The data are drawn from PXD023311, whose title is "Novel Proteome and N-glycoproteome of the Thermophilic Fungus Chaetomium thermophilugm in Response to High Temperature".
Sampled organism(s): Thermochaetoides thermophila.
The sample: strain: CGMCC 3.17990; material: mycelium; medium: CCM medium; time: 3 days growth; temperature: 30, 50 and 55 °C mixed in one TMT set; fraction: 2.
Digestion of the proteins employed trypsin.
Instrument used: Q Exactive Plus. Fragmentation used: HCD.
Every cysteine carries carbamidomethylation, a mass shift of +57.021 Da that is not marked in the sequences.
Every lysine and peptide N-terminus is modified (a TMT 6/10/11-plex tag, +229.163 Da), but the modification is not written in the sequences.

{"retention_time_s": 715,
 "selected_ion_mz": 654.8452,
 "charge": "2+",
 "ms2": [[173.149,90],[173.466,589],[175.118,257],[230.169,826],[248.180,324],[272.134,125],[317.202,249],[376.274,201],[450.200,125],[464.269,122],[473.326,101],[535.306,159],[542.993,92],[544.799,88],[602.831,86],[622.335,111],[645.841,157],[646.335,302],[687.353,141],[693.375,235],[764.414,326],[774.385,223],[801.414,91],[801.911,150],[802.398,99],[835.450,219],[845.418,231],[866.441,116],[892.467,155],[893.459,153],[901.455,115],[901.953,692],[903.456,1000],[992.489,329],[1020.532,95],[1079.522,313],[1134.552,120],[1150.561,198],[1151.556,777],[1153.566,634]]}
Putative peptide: SFASAAAGQNR
Posterior probability: 0.99
Other contenders: none in contention
Modifications: only the fixed ones
Theoretical neutral mass: 1307.6785 Da
Bonds covered: 10 of 10
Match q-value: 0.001
Measured neutral mass: 1307.676 Da
Peptide ends: one end was not made by the enzyme
Order not fixed by the main ion series: none
Assigned peaks: 175.118 is y1, 230.169 is tag ion, 272.134 is y2-17, 317.202 is b1, 464.269 is b2, 535.306 is b3, 622.335 is b4, 645.841 is precursor-18^2+, 646.335 is precursor-17^2+, 687.353 is y7, 693.375 is b5, 764.414 is b6, 774.385 is y8, 835.450 is b7, 845.418 is y9, 892.467 is b8, 992.489 is y10, 1020.532 is b9